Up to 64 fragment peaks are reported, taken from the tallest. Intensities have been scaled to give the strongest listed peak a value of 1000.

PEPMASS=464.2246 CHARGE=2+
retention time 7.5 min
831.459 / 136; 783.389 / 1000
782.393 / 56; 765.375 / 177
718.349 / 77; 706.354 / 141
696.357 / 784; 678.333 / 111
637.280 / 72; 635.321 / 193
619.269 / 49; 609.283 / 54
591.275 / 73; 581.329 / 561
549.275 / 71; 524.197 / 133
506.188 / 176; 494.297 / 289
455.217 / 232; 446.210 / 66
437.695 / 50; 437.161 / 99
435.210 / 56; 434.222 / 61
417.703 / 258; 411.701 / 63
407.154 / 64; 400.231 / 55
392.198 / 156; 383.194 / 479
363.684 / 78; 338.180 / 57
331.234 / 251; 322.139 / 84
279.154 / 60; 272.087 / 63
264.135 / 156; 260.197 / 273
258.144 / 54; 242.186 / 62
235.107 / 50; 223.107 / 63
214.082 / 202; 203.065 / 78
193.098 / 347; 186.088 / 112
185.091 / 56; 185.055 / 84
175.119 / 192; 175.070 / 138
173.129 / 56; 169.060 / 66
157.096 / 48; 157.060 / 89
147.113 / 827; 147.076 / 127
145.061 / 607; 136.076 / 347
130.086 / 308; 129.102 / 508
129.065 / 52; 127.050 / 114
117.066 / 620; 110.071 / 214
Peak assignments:
m/z 147.113: y1+ +K
m/z 494.297: y4+ +FTV
m/z 581.329: y5+ +S
m/z 696.357: y6+ +D
m/z 783.389: y7+ +S
m/z 392.198: y7++
m/z 145.061: b2+ +SG
m/z 129.102: y1-H2O+
m/z 130.086: y1-NH3+
m/z 765.375: y7-H2O+
m/z 383.194: y7-H2O++
m/z 411.701: y8-H2O++
m/z 127.050: b2-H2O+
m/z 214.082: b3-H2O+
m/z 117.066: a2+
m/z 455.217: parent-H2O++
m/z 175.070: int SD-CO
m/z 185.055: int SD-H2O
m/z 203.065: int SD
m/z 235.107: int SF
ID: SGSDSFTVK, 0.99
Modifications: none | Chemical formula: C39H62N10O16 | Calculated monoisotopic mass: 926.4345 Da | Mass error: +0.1 ppm | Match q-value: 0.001 | Residues the ladder does not order: S1-G2, F6-V8

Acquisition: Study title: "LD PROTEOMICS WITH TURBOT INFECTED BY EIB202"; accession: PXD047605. The sample was obtained from Scophthalmus maximus. Experimental condition: material: liver lipid droplets; time: 48 hours post-injection; treatment: PBS injection (control). Peptides were generated by digestion with trypsin. Instrument: Q Exactive HF (fragmentation by HCD).